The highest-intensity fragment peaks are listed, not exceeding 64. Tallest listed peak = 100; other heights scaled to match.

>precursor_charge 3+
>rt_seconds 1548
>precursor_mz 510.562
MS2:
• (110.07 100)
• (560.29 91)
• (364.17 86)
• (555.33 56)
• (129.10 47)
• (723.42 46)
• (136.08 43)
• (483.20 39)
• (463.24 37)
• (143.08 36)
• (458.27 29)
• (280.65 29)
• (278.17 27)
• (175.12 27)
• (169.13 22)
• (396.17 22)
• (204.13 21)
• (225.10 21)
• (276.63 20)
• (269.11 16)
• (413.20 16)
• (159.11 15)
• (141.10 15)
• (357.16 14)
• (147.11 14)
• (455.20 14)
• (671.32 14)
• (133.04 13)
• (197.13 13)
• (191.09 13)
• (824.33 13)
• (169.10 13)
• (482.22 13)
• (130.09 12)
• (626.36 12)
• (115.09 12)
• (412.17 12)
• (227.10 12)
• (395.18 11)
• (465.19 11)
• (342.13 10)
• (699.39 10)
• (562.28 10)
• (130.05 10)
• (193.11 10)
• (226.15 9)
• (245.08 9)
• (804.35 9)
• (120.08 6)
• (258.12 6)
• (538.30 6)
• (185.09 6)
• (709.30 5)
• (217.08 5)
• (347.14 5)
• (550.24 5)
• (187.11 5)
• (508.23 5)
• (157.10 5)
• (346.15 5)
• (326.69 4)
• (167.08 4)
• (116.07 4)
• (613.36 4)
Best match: QFHSPEDEPVC[+57.0215]GK
Confidence: very strong, 99%
Modified residues: carbamidomethylation on C11
Elemental formula: C65H96N18O23S
Monoisotopic mass: 1528.6616 Da
Matched intensity: 61%
Bonds covered: 6 of 12
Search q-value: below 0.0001
Precursor neutral mass: 1528.664 Da
Annotation: 110.07 = H immonium, 120.08 = F immonium, 129.10 = y1-H2O+, 130.09 = y1-NH3+, 133.04 = C(cam) immonium, 147.11 = y1+, 157.10 = int(SP-CO), 167.08 = int(SP-H2O), 169.13 = int(PV-CO), 185.09 = int(SP), 187.11 = y2-NH3+, 197.13 = int(PV), 204.13 = y2+, 217.08 = int(ED-CO), 225.10 = int(HS), 227.10 = int(PE), 245.08 = int(ED), 258.12 = b2-H2O+, 280.65 = y5++, 342.13 = int(PED), 346.15 = y3-H2O+, 347.14 = y3-NH3+, 357.16 = int(PVC[+57.0215]), 364.17 = y3+, 395.18 = b3-H2O+, 396.17 = b3-NH3+, 412.17 = b7-H2O++, 413.20 = b3+, 463.24 = y4+, 482.22 = b4-H2O+, 483.20 = b4-NH3+, 550.24 = y10-H2O++, 560.29 = y5+, 671.32 = y6-H2O+, 709.30 = b6-NH3+, 824.33 = b7-NH3+
Probable second peptide in the scan: HMKPSVEPAPPVSR, charge 3, m/z 511.27; its peaks: 175.12 = y1+, 269.11 = b2+, 458.27 = y4+, 555.33 = y5+, 626.36 = y6+, 723.42 = y7+

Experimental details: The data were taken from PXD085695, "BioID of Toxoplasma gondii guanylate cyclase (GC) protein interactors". Sample from Toxoplasma gondii RH. Sample details: strain: RH; material: tachyzoites (purified from human foreskin fibroblasts); treatment: biotin 160 µM; time: 18 h; medium: D10 medium on human foreskin fibroblasts; extract: streptavidin pull-down of biotinylated proteins, on-bead trypsin digest. Protein cleavage by trypsin. MS/MS acquired on Q Exactive.